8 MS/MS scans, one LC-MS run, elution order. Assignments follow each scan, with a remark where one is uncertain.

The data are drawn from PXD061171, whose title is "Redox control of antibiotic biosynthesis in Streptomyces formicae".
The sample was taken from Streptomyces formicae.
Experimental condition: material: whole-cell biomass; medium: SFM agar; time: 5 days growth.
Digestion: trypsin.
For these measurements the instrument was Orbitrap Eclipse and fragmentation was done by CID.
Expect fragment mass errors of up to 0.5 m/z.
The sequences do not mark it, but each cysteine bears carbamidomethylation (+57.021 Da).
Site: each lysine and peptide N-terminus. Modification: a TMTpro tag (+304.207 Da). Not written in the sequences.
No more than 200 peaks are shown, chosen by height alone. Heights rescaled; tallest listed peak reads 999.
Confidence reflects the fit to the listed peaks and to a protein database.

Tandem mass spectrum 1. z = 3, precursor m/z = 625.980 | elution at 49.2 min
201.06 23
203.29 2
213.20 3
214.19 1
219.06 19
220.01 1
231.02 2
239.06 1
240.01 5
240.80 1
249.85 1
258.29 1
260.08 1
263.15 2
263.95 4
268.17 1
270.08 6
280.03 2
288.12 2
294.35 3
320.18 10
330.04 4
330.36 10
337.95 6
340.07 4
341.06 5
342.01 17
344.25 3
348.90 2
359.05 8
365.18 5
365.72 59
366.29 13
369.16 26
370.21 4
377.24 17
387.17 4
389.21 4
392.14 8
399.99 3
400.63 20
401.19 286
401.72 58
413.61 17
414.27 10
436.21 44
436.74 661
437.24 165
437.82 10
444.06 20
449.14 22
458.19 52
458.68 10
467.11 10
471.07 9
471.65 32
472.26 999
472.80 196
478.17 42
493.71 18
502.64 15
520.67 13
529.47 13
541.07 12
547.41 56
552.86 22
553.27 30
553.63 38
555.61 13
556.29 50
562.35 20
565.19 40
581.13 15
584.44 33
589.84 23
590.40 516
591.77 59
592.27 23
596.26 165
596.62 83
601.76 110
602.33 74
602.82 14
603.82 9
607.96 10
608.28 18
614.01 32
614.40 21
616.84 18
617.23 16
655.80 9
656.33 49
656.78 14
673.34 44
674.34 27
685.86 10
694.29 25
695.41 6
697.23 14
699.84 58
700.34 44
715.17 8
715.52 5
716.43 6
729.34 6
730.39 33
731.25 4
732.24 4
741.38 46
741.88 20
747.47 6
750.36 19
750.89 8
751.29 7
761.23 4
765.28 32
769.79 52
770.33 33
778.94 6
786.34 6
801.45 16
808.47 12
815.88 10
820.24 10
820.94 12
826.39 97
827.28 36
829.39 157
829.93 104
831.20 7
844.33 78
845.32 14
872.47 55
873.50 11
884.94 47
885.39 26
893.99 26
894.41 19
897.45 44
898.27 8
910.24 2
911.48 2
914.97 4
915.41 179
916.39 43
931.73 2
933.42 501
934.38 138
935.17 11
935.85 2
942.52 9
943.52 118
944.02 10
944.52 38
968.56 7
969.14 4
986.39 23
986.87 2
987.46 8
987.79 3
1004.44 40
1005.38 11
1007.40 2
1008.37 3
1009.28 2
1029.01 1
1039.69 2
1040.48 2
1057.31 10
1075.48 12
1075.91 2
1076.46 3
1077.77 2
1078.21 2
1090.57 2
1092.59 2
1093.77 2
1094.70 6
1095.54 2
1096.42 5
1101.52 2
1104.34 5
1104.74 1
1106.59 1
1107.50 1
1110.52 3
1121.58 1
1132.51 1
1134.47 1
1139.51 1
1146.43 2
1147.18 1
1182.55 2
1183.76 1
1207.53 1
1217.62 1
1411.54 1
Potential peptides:
1. ADAPAAAAPAAESTGTEA - 0.55
2. ADAPAAAAAPAESTGTEA - 0.45
Fragment matches for the first candidate:
* 201.06 = y2-H2O
* 401.19 = b6++
* 436.74 = b7++
* 472.26 = b8++
* 478.17 = y5
* 556.29 = b10++
* 562.35 = b3
* 565.19 = y6
* 656.33 = b12++
* 694.29 = y7
* 695.41 = y7 13C
* 699.84 = b13++
* 730.39 = b5
* 731.25 = b5 13C
* 765.28 = y8
* 829.39 = b16++
* 872.47 = b7
* 873.50 = b7 13C
* 884.94 = b17-H2O++
* 893.99 = b17++
* 915.41 = y10-H2O or a8
* 933.42 = y10
* 934.38 = y10 13C
* 943.52 = b8
* 1004.44 = y11
* 1005.38 = y11 13C

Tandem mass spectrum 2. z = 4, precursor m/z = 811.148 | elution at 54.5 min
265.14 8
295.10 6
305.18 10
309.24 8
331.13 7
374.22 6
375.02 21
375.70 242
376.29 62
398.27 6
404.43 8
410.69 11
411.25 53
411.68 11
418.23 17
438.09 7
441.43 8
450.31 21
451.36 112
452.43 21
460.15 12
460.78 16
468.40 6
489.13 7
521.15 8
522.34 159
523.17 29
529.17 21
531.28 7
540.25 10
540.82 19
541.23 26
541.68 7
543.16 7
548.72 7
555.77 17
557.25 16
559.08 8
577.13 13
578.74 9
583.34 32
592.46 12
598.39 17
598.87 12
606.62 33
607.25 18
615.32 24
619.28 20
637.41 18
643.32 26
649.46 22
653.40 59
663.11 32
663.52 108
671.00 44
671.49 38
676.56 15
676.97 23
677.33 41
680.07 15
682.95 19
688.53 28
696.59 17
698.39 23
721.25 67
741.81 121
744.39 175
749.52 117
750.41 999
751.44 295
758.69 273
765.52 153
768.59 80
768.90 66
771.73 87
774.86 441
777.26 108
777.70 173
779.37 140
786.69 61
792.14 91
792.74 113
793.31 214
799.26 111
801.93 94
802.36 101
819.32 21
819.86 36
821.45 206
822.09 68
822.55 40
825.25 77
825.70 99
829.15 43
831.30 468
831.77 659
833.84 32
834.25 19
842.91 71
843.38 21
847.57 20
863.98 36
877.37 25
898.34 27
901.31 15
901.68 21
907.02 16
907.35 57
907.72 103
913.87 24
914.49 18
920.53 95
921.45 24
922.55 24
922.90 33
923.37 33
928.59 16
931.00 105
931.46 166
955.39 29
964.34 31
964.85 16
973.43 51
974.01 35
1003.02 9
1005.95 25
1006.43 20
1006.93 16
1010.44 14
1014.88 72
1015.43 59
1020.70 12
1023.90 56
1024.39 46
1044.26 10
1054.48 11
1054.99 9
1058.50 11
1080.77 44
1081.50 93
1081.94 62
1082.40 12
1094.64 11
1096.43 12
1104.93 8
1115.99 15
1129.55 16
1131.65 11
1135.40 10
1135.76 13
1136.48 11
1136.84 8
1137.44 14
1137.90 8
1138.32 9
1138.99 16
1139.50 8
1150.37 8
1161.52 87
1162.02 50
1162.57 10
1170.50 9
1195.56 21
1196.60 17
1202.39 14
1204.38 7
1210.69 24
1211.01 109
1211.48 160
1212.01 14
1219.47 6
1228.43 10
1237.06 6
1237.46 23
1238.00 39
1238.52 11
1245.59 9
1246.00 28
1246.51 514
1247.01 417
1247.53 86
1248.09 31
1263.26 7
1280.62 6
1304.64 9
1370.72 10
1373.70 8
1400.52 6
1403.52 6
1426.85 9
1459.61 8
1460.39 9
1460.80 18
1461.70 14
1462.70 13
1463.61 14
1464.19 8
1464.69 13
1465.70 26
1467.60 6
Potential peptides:
1. YDAANHHVISNASCTTN[Deamidated]CVAPMAK - 0.90
Fragment matches:
* 375.70 = y4++
* 451.36 = y1
* 452.43 = y1 13C
* 522.34 = y2
* 523.17 = y2 13C
* 583.34 = b2
* 653.40 = y3
* 663.52 = b9++
* 750.41 = y4
* 751.44 = y4 13C
* 774.86 = b18+++
* 779.37 = y11++
* 799.26 = b12++
* 801.93 = y19+++ or b19-H2O+++
* 821.45 = y5
* 831.77 = b20+++
* 842.91 = b13++
* 907.72 = b22+++
* 920.53 = y6
* 921.45 = y6 13C
* 922.90 = b14++
* 931.46 = b23+++
* 973.43 = b15++
* 1081.50 = b17++
* 1161.52 = b18++
* 1211.48 = b19++
* 1246.51 = b20++

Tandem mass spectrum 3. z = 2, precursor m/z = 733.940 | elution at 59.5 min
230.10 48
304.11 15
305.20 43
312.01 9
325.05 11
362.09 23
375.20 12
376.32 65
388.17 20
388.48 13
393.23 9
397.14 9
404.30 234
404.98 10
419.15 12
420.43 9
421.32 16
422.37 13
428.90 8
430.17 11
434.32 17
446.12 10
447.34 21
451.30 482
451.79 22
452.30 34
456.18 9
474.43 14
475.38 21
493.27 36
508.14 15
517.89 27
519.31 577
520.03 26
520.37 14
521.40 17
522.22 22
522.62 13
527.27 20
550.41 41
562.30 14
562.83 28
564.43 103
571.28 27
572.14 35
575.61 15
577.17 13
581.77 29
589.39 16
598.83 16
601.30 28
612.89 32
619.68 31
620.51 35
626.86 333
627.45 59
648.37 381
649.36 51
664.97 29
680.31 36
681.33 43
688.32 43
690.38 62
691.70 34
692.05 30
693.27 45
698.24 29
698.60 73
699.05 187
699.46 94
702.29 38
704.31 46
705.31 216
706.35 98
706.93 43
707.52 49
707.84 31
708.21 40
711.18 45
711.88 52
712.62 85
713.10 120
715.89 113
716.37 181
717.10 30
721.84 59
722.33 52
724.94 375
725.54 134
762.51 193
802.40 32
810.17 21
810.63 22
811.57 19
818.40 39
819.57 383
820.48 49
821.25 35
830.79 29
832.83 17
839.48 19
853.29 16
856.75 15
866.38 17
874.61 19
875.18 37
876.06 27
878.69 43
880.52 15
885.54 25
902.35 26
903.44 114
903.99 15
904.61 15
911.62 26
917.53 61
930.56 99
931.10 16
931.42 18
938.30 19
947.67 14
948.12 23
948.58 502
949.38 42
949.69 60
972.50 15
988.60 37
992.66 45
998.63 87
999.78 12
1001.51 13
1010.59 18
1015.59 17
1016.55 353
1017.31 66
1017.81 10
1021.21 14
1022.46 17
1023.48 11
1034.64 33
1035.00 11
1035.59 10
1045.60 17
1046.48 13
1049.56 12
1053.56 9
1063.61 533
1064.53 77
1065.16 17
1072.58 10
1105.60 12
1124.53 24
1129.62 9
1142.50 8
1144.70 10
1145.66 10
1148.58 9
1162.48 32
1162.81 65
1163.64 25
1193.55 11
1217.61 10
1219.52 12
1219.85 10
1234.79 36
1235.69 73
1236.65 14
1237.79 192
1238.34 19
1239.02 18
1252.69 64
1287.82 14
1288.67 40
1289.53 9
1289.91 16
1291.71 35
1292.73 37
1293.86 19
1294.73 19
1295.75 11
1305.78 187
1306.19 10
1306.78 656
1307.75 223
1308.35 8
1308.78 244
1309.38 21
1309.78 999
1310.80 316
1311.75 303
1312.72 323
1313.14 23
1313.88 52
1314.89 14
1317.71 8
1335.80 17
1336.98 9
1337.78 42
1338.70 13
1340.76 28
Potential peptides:
1. VDEGPTLK - 0.99
Fragment matches:
* 376.32 = a1
* 404.30 = b1
* 451.30 = y1
* 519.31 = b2
* 564.43 = y2
* 648.37 = b3
* 649.36 = b3 13C
* 705.31 = b4
* 706.35 = b4 13C
* 724.94 = precursor-H2O++
* 762.51 = y4
* 802.40 = b5
* 819.57 = y5
* 820.48 = y5 13C
* 885.54 = b6-H2O
* 903.44 = b6
* 930.56 = y6-H2O
* 948.58 = y6
* 988.60 = a7
* 998.63 = b7-H2O
* 999.78 = b7-H2O 13C
* 1016.55 = b7
* 1063.61 = y7
* 1064.53 = y7 13C

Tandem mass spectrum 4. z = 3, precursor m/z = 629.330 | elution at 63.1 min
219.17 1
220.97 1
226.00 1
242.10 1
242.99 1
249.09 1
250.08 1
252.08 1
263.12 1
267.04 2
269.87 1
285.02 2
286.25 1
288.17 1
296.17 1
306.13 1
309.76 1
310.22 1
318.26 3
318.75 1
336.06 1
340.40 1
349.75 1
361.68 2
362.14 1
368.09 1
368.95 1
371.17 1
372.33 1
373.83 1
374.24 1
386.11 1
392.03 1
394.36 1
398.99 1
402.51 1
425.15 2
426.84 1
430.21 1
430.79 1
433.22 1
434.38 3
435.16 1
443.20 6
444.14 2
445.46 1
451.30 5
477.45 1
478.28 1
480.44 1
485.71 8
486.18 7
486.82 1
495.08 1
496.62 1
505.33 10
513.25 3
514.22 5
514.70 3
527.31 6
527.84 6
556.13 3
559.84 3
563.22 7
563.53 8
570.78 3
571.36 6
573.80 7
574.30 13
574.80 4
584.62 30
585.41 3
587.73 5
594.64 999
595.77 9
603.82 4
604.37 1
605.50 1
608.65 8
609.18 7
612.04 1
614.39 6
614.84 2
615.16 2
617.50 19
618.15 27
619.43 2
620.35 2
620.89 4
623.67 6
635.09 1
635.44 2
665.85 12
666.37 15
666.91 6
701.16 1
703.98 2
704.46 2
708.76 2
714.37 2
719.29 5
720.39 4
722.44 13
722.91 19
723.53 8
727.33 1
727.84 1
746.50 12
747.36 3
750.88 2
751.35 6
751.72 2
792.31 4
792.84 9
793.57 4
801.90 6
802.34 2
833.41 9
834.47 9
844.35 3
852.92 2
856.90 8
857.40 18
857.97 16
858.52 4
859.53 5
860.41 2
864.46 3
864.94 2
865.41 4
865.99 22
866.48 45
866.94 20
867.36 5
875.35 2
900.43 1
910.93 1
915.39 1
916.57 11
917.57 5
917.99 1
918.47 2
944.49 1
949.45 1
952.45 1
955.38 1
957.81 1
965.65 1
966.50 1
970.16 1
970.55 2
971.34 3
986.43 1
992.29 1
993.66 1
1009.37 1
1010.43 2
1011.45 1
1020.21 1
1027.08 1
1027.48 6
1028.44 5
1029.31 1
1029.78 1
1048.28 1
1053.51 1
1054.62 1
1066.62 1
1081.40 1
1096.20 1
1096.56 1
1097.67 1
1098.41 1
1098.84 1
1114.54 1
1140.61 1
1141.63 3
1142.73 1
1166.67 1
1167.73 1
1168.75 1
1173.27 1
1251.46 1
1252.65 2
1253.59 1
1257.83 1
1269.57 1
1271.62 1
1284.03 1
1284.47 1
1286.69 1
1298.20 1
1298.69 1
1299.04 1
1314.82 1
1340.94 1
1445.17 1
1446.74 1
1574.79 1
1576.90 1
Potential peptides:
1. EALQLGHNYIGTEH - 0.90
Fragment matches:
* 584.62 = b8++
* 865.99 = b13++

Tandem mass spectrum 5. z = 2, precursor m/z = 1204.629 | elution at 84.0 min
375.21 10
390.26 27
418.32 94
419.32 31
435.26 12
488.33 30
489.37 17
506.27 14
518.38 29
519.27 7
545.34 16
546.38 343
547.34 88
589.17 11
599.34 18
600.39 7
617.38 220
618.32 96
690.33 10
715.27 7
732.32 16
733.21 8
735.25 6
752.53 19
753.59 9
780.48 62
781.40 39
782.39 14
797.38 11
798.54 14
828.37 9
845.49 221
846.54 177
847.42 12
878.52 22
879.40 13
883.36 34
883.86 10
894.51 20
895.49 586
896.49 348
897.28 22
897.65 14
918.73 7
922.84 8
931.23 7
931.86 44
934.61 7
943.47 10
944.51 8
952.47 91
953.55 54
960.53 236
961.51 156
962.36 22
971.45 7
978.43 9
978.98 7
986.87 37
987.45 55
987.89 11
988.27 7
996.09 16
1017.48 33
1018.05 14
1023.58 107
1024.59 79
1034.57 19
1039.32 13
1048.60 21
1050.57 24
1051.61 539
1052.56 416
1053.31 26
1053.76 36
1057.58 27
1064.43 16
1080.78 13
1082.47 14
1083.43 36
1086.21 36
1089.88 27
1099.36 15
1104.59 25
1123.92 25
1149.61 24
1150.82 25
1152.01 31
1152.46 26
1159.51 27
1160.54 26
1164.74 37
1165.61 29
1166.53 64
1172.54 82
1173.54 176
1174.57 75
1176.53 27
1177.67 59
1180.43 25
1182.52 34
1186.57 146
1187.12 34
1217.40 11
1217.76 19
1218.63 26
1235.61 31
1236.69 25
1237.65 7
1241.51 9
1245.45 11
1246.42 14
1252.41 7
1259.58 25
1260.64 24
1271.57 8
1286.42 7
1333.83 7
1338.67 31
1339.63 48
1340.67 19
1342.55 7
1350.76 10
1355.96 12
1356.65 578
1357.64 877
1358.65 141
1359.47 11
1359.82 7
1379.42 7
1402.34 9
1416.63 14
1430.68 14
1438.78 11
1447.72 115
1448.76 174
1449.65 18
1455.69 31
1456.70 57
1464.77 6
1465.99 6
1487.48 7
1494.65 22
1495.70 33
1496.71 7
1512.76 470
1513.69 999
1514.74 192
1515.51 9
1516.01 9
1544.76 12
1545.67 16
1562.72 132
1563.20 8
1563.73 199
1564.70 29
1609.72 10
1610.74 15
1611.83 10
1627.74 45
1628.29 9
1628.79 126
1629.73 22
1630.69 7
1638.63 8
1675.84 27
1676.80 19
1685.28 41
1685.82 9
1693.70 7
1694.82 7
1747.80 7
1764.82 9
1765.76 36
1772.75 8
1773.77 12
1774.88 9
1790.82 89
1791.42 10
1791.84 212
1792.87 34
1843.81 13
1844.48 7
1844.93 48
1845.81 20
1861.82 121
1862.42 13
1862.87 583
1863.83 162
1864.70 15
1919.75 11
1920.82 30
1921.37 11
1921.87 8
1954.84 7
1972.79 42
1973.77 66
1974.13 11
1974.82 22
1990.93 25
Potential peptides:
1. LQPHDGVPSPDDLDELLSR at M+1 - 0.99
Fragment matches:
* 390.26 = a1
* 418.32 = b1
* 419.32 = b1 13C
* 488.33 = y4
* 518.38 = a2
* 546.38 = b2
* 547.34 = b2 13C
* 617.38 = y5
* 618.32 = y5 13C
* 780.48 = b4
* 781.40 = b4 13C
* 845.49 = y7
* 878.52 = b5-NH3
* 879.40 = b5-NH3 13C
* 895.49 = b5
* 896.49 = b5 13C
* 952.47 = b6
* 953.55 = b6 13C
* 960.53 = y8
* 961.51 = y8 13C
* 1023.58 = a7
* 1051.61 = b7
* 1052.56 = b7 13C
* 1057.58 = y9-H2O
* 1172.54 = y10
* 1218.63 = b9-NH3
* 1235.61 = b9
* 1236.69 = b9 13C
* 1259.58 = y11
* 1260.64 = y11 13C
* 1338.67 = y12-H2O
* 1339.63 = y12-NH3
* 1340.67 = y12-NH3 13C
* 1356.65 = y12
* 1447.72 = b11
* 1455.69 = y13
* 1495.70 = y14-NH3
* 1496.71 = y14-NH3 13C
* 1512.76 = y14
* 1562.72 = b12
* 1627.74 = y15
* 1675.84 = b13
* 1676.80 = b13 13C
* 1790.82 = b14
* 1844.93 = y17-NH3
* 1845.81 = y17-NH3 13C
* 1861.82 = y17

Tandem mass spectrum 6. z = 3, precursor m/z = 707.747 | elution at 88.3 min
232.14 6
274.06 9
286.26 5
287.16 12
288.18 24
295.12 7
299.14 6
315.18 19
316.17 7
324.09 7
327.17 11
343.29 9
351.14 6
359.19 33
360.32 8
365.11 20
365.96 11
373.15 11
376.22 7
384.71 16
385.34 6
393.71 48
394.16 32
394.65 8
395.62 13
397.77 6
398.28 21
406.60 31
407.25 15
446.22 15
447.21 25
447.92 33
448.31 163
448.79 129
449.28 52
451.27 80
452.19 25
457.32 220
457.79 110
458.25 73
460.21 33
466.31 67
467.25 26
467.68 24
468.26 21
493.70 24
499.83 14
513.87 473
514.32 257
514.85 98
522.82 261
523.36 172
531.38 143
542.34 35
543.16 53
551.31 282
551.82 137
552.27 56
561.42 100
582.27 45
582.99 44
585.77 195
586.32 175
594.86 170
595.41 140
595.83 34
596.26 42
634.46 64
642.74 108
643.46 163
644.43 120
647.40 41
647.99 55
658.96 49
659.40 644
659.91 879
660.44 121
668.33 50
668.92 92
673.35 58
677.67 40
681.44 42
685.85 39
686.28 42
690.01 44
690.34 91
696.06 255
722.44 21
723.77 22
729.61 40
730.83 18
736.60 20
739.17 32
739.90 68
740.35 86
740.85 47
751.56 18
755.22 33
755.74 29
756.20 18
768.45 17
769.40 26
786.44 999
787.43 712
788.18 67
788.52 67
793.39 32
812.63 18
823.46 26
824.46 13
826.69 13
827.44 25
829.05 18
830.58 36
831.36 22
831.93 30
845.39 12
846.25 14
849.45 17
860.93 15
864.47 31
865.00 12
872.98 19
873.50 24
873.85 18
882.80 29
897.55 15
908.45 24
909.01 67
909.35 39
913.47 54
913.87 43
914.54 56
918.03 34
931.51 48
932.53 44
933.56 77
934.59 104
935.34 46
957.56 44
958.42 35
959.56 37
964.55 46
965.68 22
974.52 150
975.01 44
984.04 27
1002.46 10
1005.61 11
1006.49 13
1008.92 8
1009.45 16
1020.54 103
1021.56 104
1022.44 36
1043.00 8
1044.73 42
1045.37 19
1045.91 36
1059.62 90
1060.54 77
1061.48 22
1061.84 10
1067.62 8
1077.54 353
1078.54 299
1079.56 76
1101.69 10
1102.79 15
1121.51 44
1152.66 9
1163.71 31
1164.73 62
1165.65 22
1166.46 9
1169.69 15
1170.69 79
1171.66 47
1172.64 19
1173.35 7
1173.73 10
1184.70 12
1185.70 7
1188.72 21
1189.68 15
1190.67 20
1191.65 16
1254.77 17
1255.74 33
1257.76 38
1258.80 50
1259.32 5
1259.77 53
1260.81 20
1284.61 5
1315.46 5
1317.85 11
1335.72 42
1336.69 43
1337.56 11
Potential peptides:
1. LLPTTTIGSFPQTTALR - 0.99
Fragment matches:
* 288.18 = y2
* 359.19 = y3
* 360.32 = y3 13C
* 460.21 = y4
* 522.82 = b7++
* 531.38 = b2
* 551.31 = b8++
* 561.42 = y5
* 585.77 = b9-H2O++
* 594.86 = b9++
* 659.40 = b10-H2O++
* 729.61 = b4
* 786.44 = y7
* 830.58 = b5
* 931.51 = b6
* 933.56 = y8
* 974.52 = b16++
* 1020.54 = y9
* 1044.73 = b7
* 1077.54 = y10
* 1078.54 = y10 13C
* 1188.72 = b9
* 1189.68 = b9 13C
* 1335.72 = b10
* 1336.69 = b10 13C

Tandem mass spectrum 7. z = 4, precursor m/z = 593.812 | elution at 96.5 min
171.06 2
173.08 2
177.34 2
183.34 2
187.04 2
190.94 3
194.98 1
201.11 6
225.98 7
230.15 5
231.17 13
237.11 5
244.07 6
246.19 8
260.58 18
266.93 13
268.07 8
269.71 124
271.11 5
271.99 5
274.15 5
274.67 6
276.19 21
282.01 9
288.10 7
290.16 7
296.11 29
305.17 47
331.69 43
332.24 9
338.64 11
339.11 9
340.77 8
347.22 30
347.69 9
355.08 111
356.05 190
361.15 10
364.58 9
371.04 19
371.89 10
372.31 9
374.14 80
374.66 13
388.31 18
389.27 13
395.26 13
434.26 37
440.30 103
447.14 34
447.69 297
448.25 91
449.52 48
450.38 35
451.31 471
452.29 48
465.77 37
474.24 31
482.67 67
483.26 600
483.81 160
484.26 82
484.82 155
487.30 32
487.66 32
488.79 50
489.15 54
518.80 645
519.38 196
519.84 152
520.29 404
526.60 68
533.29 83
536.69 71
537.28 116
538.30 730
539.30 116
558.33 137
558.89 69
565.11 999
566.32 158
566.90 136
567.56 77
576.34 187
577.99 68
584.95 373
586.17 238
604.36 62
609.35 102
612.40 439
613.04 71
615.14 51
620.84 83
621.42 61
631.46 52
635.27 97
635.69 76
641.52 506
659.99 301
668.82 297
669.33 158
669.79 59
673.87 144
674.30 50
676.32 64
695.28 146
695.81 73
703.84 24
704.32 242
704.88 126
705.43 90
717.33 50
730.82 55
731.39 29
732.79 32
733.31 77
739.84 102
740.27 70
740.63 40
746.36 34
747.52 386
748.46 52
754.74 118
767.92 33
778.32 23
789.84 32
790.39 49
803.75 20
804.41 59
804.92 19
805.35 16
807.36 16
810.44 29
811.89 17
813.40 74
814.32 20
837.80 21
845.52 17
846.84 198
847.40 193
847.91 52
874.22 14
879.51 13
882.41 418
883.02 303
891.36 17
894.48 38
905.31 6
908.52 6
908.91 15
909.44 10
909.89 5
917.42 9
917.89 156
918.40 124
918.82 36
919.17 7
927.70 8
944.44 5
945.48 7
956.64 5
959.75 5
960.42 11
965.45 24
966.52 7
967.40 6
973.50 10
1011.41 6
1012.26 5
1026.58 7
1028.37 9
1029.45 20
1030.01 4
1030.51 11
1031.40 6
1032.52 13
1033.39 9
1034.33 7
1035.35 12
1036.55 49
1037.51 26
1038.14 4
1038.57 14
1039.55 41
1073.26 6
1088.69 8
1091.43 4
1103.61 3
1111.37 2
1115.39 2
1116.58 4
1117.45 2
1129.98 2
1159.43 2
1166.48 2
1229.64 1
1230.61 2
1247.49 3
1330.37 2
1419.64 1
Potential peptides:
1. ELEAFAAFGSDLDAASK plus a sodium ion in place of a proton (+21.982 Da), site not determined - 0.90
Fragment matches:
* 269.71 = y2++
* 451.31 = y1
* 452.29 = y1 13C
* 483.26 = b6++
* 518.80 = b7++
* 519.38 = a2
* 520.29 = y2-H2O
* 538.30 = y2
* 539.30 = y2 13C
* 566.90 = y8++
* 609.35 = y3
* 620.84 = b9++
* 659.99 = y10-H2O++
* 668.82 = y10++
* 676.32 = b3
* 704.32 = y11++
* 732.79 = b11++
* 739.84 = y12++
* 747.52 = b4
* 748.46 = b4 13C
* 813.40 = y13++
* 846.84 = b13++
* 882.41 = b14++
* 894.48 = b5
* 917.89 = b15++
* 965.45 = b6
* 966.52 = b6 13C
* 1036.55 = b7
* 1037.51 = b7 13C

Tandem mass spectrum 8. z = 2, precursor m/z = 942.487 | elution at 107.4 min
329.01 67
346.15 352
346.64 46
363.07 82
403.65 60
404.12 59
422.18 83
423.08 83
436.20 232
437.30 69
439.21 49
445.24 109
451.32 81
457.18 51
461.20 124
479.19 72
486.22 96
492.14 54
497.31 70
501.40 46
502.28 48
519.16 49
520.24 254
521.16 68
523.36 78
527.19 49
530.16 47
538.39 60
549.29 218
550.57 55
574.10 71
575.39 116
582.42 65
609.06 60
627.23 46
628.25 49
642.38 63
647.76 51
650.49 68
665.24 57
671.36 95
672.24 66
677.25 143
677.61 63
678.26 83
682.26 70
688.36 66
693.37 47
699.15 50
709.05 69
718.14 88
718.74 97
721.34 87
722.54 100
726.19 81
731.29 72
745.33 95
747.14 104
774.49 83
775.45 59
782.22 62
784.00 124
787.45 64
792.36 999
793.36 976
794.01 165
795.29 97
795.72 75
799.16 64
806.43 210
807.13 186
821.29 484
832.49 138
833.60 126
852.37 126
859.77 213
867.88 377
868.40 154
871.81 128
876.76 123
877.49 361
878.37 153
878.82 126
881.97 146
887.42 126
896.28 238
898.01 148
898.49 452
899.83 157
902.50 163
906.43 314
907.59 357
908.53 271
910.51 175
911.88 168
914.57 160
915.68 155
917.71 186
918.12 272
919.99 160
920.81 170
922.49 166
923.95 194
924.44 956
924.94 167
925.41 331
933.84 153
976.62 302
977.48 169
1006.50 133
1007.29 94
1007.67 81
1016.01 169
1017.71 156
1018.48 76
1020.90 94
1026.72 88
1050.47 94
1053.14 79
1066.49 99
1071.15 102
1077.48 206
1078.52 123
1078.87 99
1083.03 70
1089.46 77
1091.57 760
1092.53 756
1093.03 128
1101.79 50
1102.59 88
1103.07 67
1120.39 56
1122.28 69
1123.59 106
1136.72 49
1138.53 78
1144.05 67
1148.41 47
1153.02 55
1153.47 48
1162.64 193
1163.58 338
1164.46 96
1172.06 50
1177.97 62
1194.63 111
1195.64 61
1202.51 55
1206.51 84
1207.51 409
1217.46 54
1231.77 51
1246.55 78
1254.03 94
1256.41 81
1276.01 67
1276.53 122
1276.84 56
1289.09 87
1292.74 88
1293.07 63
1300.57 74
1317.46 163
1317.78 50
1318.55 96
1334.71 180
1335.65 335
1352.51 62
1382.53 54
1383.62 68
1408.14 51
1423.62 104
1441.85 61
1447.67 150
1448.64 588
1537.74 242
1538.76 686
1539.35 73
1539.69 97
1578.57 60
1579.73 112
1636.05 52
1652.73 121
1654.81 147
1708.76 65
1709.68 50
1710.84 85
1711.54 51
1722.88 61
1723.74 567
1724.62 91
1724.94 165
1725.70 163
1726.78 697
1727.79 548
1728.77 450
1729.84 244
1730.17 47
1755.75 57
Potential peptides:
1. MLQEAVDALFDNGR at M+1 - 0.95
Fragment matches:
* 346.15 = y3
* 436.20 = b1
* 437.30 = b1 13C
* 461.20 = y4
* 549.29 = b2
* 677.25 = b3
* 721.34 = y6
* 792.36 = y7
* 806.43 = b4
* 877.49 = b5
* 878.37 = b5 13C
* 907.59 = y8
* 976.62 = b6
* 977.48 = b6 13C
* 1006.50 = y9
* 1077.48 = y10
* 1078.52 = y10 13C
* 1091.57 = b7
* 1162.64 = b8
* 1206.51 = y11
* 1334.71 = y12
* 1447.67 = y13
* 1537.74 = b11
* 1708.76 = b13
* 1709.68 = b13 13C